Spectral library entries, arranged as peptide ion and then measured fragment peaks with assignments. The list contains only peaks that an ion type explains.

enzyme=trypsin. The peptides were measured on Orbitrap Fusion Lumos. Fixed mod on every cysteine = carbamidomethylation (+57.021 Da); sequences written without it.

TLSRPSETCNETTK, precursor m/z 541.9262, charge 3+
129.102  5 "y1-H2O"
130.086  3 "y1-NH3"
133.043  2 "immonium C(cam)"
147.112  5 "y1"
187.144  48 "a2"
215.139  6 "b2"
244.140  4 "SR internal"
248.160  5 "y2"
349.208  7 "y3"
478.252  2 "y4"
592.289  5 "y5"
752.319  4 "y6"
761.865  9 "y13^2"
771.390  3 "b7"
853.373  2 "y7"
854.430  7 "b8-H2O"
1166.485  4 "y10"
1391.619  18 "y12-H2O"
1409.629  100 "y12"
1504.700  5 "y13-H2O"
How sure: 99%

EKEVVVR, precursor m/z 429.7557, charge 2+
102.055  4 "a1"
158.092  3 "y1-NH3"
171.149  2 "VV-CO internal"
175.119  24 "y1"
199.144  3 "VV internal"
201.123  2 "EV-CO internal"
229.116  3 "EV internal"
240.134  31 "b2-H2O"
257.160  9 "y2-NH3"
258.143  4 "b2"
274.187  14 "y2"
328.186  3 "EVV internal"
356.228  3 "y3-NH3"
369.176  14 "b3-H2O"
373.255  35 "y3"
387.187  5 "b3"
468.244  6 "b4-H2O"
472.323  49 "y4"
583.356  12 "y5-H2O"
601.366  100 "y5"
712.432  6 "y6-NH3"
729.460  8 "y6"
How sure: 99%

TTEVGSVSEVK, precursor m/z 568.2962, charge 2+
102.055  7 "immonium E"
129.102  8 "y1-H2O"
130.086  25 "y1-NH3"
147.113  10 "y1"
157.097  14 "VG internal"
175.107  40 "a2"
185.092  46 "b2-H2O"
201.123  12 "EV-CO internal"
203.102  35 "b2"
211.108  3 "EV-H2O internal"
213.087  3 "TE-H2O internal"
217.081  4 "SE internal"
229.117  3 "EV internal"
231.097  11 "TE internal"
246.181  15 "y2"
286.140  5 "EVG internal"
314.135  45 "b3-H2O"
332.145  17 "b3"
357.212  4 "y3-H2O"
462.255  24 "y4"
561.323  10 "y5"
648.354  13 "y6"
687.366  4 "y7-H2O"
705.376  100 "y7"
804.445  65 "y8"
915.474  12 "y9-H2O"
933.485  66 "y9"
1034.542  4 "y10"
How sure: 99%